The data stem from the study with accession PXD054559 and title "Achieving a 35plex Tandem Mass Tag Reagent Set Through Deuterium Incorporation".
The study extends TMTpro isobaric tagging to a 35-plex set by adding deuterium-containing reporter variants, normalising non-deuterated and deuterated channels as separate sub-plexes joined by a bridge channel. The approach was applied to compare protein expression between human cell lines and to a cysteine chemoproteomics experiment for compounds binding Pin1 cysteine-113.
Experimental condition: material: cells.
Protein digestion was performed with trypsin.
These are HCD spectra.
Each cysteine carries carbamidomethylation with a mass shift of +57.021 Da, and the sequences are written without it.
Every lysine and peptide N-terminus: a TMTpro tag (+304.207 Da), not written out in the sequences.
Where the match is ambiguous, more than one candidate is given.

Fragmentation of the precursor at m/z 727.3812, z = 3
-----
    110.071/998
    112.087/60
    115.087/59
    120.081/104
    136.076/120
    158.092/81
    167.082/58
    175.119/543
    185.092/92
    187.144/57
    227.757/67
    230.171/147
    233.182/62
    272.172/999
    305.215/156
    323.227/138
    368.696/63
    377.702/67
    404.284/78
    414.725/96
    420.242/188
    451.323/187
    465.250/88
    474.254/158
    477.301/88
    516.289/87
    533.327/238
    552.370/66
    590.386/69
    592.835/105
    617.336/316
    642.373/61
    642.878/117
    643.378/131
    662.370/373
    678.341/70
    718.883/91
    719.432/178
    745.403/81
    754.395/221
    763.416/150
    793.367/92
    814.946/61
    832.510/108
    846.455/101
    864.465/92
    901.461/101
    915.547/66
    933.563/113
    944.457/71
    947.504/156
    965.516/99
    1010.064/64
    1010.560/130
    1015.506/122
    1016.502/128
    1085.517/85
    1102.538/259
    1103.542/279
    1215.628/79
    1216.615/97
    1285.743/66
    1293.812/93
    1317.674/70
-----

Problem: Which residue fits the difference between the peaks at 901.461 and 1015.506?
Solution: Between the peaks lies a gap of 114.045, matching asparagine (N), for which the residue mass is 114.043.

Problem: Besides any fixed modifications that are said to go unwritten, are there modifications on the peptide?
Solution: Modifications to report: none.

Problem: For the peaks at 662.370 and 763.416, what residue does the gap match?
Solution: A gap of 101.046 fits threonine (T), residue mass 101.048.

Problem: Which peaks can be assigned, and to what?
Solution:
- y1, 175.12
- y4, 516.29
- y5, 617.34
- y6, 754.40
- y6²⁺, 377.70
- y7, 901.46
- y8, 1015.51
- y9, 1102.54
- y10, 1215.63
- b1, 420.24
- b2, 533.33
- b3, 662.37
- b4, 763.42
- b5, 864.47
- b6, 965.52
- y1-NH3, 158.09
- y6-H2O²⁺, 368.70
- y9-NH3, 1085.52
- b4-H2O, 745.40
- b5-H2O, 846.46
- b6-H2O, 947.50
- Imm-H, 110.07
- Imm-R-NH3, 112.09
- Imm-F, 120.08
- whole tag, 305.22
- y8 isotope, 1016.50
- y9 isotope, 1103.54

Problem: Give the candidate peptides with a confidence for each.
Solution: DIETTTISNFHTQVNR
Assignment confidence: almost certain, 99%

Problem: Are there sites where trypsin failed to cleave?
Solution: No.

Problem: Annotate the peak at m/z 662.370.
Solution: m/z 662.370, ion b3, the first 3 residues (DIE), charge 1+.